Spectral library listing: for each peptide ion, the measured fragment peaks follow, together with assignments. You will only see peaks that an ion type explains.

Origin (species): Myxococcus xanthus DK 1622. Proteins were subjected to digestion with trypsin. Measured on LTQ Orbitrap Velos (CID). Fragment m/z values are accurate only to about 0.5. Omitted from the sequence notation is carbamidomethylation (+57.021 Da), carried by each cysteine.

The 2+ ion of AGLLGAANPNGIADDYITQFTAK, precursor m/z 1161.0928
[466.38, 4] <y4>
[536.29, 3] <b7-H2O>
[554.50, 7] <b7>
[650.37, 6] <b8-H2O>
[651.37, 18] <b8-NH3>
[668.46, 7] <b8>
[695.44, 13] <y6>
[696.60, 3] <y6+i>
[827.51, 5] <y15(2+)>
[918.61, 3] <b11-H2O>
[971.59, 8] <y8>
[972.66, 3] <y8+i>
[1031.58, 6] <b12-H2O>
[1032.55, 10] <b12-NH3>
[1049.75, 10] <b12>
[1086.56, 6] <y9>
[1102.62, 2] <b13-H2O>
[1201.64, 6] <y10>
[1272.66, 36] <y11>
[1273.74, 6] <y11+i>
[1442.75, 13] <y13>
[1443.74, 4] <y13+i>
[1556.79, 7] <y14>
[1557.96, 4] <y14+i>
[1609.88, 3] <b17-NH3>
[1626.93, 8] <b17>
[1627.86, 4] <b17+i>
[1653.83, 100] <y15>
[1655.03, 18] <y15+i>
[1767.88, 28] <y16>
[1768.84, 15] <y16+i>
[1838.83, 12] <y17>
[1855.99, 5] <b19>
[1967.06, 2] <y19>
[1967.91, 2] <y19+i>
Conf.: near certain